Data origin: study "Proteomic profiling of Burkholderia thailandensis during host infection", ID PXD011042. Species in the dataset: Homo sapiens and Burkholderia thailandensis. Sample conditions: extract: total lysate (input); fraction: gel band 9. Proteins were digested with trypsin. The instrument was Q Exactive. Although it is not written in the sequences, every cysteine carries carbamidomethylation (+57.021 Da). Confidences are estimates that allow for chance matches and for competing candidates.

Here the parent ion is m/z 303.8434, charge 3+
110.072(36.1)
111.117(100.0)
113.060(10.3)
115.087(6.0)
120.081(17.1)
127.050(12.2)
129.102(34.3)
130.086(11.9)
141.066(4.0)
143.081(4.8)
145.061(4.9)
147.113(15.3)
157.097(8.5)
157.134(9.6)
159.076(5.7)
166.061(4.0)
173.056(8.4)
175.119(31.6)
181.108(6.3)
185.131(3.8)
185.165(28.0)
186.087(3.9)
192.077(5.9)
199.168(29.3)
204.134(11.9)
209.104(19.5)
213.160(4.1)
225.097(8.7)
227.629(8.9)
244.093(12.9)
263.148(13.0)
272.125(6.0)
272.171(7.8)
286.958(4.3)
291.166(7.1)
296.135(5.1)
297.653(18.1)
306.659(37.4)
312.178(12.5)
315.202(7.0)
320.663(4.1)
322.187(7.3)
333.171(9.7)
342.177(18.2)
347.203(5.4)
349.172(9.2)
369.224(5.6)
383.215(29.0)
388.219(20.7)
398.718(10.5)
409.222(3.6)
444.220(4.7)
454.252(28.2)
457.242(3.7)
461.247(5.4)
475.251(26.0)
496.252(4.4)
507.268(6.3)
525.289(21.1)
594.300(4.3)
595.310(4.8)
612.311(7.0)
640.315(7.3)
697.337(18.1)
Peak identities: 147.11 y1 | 204.13 y2 | 291.17 y3 | 388.22 y4 | 475.25 y5 | 612.31 y6 | 306.66 y6++ | 342.18 y7++ | 398.72 y8++ | 129.10 y1-H2O | 130.09 y1-NH3 | 457.24 y5-H2O | 594.30 y6-H2O | 297.65 y6-H2O++ | 333.17 y7-H2O++ | 272.13 internal SPS | 296.14 internal AHS | 322.19 internal LAH | 409.22 internal LAHS | 110.07 H immonium
Candidate peptides:
1) ILAHSPSGK	0.99
Mods: none
Formula: C40H68N12O12
Calculated monoisotopic mass: 908.5080 Da
Error: +0.4 ppm
Intensity explained: 35%
Bonds covered: 8 of 8
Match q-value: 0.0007
Source protein: Glutathione S-transferase, C-terminal domain protein (C7S16_3325, A0AAW9D742)
Taxon: Burkholderia thailandensis